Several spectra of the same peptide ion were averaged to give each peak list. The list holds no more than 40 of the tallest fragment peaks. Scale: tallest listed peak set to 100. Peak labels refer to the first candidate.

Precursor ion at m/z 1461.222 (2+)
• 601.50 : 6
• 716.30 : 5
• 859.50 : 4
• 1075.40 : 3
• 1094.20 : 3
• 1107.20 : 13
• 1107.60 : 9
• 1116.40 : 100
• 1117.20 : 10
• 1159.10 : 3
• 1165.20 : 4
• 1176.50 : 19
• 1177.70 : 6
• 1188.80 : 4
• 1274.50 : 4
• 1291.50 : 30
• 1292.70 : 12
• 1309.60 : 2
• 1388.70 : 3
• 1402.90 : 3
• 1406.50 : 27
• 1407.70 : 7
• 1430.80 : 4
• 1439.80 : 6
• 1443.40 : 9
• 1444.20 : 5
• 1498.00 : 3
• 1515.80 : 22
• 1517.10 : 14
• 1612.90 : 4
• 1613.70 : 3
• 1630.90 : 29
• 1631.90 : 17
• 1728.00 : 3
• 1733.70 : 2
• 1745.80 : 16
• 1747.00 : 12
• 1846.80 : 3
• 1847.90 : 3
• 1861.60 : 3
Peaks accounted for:
y7 859.50
y9 1075.40
y13 1515.80
y14 1630.90
y15 1745.80
y19^2 1116.40
b10 1176.50
b11 1291.50
b12 1406.50
b15 1733.70
b16 1846.80
y14-H2O 1612.90
y15-H2O 1728.00
y19-H2O^2 1107.20
b11-NH3 1274.50
b10 iso1 1177.70
b11 iso1 1292.70
b12 iso1 1407.70
y14 iso1 1631.90
y15 iso1 1747.00
b16 iso1 1847.90
Peptide candidates: {"[Acetyl]-SNQFGDTRIDDDLTLLSETLEEVLR": "high, 90%"}
Modified residues: acetylation on the N-terminus
Chemical formula: C124H201N33O48
Calculated mass: 2920.4302 Da

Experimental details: organism=Escherichia coli. Ion dissociation was performed by CID. Low-resolution MS/MS; allow 0.5 m/z on fragment masses.